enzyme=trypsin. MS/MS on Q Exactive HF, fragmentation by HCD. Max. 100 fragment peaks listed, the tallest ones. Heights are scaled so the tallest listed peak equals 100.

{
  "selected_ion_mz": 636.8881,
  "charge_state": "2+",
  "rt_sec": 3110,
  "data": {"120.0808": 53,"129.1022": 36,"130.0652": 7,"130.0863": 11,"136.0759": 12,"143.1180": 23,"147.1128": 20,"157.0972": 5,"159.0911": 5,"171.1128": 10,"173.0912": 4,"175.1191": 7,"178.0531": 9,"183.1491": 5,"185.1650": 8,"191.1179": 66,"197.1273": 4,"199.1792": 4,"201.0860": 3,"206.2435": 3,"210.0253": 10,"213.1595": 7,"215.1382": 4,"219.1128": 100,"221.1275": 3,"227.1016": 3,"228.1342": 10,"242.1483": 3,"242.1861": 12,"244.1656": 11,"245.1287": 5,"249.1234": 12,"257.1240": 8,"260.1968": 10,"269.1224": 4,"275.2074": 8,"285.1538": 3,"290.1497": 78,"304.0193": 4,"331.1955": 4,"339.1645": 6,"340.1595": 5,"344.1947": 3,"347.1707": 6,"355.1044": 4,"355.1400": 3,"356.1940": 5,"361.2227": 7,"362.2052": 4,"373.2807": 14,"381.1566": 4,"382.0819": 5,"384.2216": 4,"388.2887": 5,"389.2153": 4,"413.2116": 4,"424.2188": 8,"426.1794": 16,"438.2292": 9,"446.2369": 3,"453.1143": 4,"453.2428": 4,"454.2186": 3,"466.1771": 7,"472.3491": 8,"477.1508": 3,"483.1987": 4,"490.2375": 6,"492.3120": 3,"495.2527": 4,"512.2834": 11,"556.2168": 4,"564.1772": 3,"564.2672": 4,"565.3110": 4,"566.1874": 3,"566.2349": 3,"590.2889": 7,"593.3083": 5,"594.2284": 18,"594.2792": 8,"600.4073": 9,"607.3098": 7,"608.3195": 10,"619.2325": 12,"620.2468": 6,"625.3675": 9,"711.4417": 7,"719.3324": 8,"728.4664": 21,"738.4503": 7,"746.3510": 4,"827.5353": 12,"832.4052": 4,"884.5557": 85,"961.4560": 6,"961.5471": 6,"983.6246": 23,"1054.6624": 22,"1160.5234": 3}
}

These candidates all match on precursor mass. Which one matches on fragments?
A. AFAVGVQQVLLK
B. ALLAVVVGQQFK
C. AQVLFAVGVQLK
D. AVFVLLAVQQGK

Choose A, AFAVGVQQVLLK. Matching the b and y ions to the spectrum gives 15 for A, 2 for B, 2 for C and 2 for D.

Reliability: 99%
Fragment ions: {"219.1128": "b2", "884.5557": "y8", "290.1497": "b3", "191.1179": "a2", "120.0808": "immonium F", "129.1022": "y1-H2O", "143.1180": "int. AV-CO", "983.6246": "y9", "1054.6624": "y10", "728.4664": "y6", "147.1128": "y1", "373.2807": "y3", "242.1861": "y2-H2O", "827.5353": "y7", "130.0863": "y1-NH3", "260.1968": "y2", "228.1342": "int. VQ", "171.1128": "int. AV", "600.4073": "y5", "185.1650": "int. VL-CO", "257.1240": "int. QQ", "472.3491": "y4", "361.2227": "a4", "711.4417": "y6-NH3", "213.1595": "int. VL", "356.1940": "int. VQQ", "157.0972": "int. VG", "413.2116": "int. GVQQ", "389.2153": "b4", "384.2216": "int. VGVQ", "492.3120": "y9^2+", "446.2369": "b5", "285.1538": "int. GVQ"}